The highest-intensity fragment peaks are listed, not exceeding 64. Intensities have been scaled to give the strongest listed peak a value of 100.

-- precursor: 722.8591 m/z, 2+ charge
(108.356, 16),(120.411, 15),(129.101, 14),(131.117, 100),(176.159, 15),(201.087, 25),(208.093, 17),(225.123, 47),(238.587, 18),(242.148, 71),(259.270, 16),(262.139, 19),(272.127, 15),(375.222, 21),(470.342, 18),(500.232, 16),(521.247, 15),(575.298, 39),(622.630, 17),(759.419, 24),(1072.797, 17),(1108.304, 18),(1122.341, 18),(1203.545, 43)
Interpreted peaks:
ion	m/z
y2	262.14
y3	375.22
y5	575.30
y7	759.42
b2	242.15
y1-H2O	129.10
b2-NH3	225.12
Peptide: LQEDAEALAELDK
Reliability: 90%
Matched intensity: 37%; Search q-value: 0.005; Source protein: Putative NHL repeat protein (NITMOv2_1342, A0A0K2G9Z7); Protein positions: 970-982; Organism: Nitrospira moscoviensis; Observed mass: 1443.704 Da; Residues the ladder does not order: L1-Q2, E3-E6, A7-L8, A9-E10, D12-K13

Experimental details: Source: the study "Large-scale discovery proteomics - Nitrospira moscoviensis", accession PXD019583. The sample under study is from Nitrospira moscoviensis. Recorded for this sample: run type: fraction series; strain: M-1; genome: NZ_CP011801.1; material: cells; medium: NOB mineral salts medium with nitrite; setting: membrane bioreactor, steady state; extract: soluble protein fraction, high pH reversed-phase fractionated; fraction: high pH fraction 1. Proteins were subjected to digestion with trypsin. Source instrument: Q Exactive.